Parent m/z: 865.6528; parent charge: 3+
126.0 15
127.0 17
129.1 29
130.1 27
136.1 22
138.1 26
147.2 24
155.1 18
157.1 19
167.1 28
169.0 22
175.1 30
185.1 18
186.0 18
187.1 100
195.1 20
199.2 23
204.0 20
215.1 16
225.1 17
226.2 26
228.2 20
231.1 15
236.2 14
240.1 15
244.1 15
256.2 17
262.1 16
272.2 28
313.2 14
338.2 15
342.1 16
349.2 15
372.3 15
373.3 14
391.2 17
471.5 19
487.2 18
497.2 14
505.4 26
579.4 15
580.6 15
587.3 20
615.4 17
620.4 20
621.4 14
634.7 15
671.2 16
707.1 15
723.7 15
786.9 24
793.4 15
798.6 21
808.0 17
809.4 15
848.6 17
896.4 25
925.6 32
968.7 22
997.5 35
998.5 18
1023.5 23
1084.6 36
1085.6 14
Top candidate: no confident match
Neutral mass: 2593.937 Da

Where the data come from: Source species: Mus musculus. The instrument used was Orbitrap Fusion Lumos. The fragment scans are low resolution (about ±0.5 m/z).